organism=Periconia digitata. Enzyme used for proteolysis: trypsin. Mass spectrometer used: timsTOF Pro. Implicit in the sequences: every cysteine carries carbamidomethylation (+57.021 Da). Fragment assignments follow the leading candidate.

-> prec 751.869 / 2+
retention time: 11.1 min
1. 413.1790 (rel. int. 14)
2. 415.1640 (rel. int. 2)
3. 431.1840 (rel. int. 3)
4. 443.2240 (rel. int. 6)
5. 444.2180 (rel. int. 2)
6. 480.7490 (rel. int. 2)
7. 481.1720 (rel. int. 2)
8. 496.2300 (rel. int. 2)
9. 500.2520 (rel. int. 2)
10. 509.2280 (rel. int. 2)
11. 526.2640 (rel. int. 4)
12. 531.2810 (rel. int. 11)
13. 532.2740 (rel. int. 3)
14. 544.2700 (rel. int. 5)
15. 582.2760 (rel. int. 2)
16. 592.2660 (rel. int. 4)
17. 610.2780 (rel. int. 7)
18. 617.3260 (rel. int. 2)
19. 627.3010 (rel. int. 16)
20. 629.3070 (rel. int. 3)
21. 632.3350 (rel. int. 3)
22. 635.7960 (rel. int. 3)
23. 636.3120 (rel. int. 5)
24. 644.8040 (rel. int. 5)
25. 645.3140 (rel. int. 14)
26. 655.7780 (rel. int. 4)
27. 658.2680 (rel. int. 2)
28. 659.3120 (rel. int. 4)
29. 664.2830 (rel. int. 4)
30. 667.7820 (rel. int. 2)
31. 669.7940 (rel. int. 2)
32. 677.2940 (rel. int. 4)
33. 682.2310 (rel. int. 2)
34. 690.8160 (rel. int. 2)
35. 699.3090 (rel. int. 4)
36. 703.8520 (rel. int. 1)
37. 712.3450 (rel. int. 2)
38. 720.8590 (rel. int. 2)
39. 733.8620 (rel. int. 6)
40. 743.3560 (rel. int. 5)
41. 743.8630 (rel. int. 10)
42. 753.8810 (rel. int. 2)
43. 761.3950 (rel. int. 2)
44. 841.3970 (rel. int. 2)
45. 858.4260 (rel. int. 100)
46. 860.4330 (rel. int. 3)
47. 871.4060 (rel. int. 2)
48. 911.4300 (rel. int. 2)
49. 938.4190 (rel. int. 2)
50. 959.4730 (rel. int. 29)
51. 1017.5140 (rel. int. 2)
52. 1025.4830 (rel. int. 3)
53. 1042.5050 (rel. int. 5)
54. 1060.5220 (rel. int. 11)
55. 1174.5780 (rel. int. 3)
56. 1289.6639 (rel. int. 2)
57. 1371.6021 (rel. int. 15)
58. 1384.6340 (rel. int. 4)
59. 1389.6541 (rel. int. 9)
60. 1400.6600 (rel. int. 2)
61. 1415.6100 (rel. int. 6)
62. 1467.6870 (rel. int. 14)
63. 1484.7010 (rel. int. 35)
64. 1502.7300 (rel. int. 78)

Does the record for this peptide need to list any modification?
No, none to report.

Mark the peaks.
431.1840 → int. TNNT
443.2240 → b4
526.2640 → b5-H2O
531.2810 → y5
544.2700 → b5
617.3260 → a6
627.3010 → b6-H2O
632.3350 → y6
635.7960 → y12-H2O²⁺
644.8040 → y12²⁺
645.3140 → b6
743.3560 → p-NH3²⁺
841.3970 → y8-NH3
858.4260 → y8
871.4060 → b8
959.4730 → y9
1042.5050 → y10-H2O
1060.5220 → y10
1174.5780 → y11
1389.6541 → y13
1502.7300 → p

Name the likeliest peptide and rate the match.
* LTNNTTPETPSATR - secure, 99%

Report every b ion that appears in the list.
b4, b5, b6 and b8.

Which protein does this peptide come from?
Uncharacterized protein (PDIGIT_LOCUS7104, A0A9W4UDS1), residues 378 to 391.